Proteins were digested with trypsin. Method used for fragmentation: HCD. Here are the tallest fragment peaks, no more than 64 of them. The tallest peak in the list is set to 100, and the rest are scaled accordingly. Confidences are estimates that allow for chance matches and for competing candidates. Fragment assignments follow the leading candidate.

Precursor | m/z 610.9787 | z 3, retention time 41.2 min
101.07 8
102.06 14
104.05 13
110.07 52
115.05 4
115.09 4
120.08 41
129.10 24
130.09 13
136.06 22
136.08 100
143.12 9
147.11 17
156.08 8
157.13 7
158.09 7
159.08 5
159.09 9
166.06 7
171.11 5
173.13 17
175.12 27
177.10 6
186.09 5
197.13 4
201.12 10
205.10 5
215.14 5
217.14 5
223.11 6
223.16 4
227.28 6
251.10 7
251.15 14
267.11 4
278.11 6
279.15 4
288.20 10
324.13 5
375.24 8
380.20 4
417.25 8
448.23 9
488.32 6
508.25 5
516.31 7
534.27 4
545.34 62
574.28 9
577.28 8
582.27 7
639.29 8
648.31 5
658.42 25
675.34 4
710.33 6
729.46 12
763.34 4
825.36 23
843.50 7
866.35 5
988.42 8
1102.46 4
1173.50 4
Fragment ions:
175.12: y1
375.24: y3
488.32: y4
545.34: y5
658.42: y6
729.46: y7
843.50: y8
251.15: b2
380.20: b3
508.25: b4
639.29: b5
710.33: b6
825.36: b7
988.42: b8
1102.46: b9
1173.50: b10
158.09: y1-NH3
223.16: a2
143.12: internal LG-CO
171.11: internal LG
173.13: internal TV-CO
186.09: internal NA
197.13: internal IT-H2O
201.12: internal TV
215.14: internal IT
267.11: internal HE
278.11: internal YN
101.07: Q immonium
102.06: E immonium
104.05: M immonium
110.07: H immonium
136.08: Y immonium
First choice: LHEQMADYNALGITVR
Conf.: 0.99
Also possible: -
Modified residues: none; Formula: C79H127N23O25S; Intensity explained: 63%; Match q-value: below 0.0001; Precursor neutral mass: 1829.914 Da